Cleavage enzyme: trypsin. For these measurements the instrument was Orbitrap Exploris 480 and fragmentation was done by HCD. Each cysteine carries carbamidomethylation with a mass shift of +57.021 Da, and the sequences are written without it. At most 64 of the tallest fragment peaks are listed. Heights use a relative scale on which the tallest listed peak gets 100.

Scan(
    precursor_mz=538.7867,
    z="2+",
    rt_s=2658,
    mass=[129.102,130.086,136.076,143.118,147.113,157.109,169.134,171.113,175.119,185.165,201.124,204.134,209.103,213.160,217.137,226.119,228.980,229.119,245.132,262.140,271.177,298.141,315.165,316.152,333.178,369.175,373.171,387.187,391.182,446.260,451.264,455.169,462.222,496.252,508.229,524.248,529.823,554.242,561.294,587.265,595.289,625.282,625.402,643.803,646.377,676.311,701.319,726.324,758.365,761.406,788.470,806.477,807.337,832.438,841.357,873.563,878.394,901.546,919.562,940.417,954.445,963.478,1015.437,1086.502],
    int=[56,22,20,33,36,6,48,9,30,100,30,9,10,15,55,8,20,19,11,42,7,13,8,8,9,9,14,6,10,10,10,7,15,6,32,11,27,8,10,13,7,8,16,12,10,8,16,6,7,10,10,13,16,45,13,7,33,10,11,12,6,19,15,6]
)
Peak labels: y1-H2O 129.102, a2 217.137, y8 832.438, y1 147.113, y1-NH3 130.086, y9 963.478, b2 245.132, y7 761.406, y4 446.260, y6 646.377, y2 204.134, y3 333.178, y3-NH3 316.152, y3-H2O 315.165, int(ADSL) 387.187
Match: IMADSLLEGK
Conf.: 99%
PTMs: none
Chemical formula: C46H81N11O16S
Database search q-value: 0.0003
Order not fixed by the main ion series: S5-L6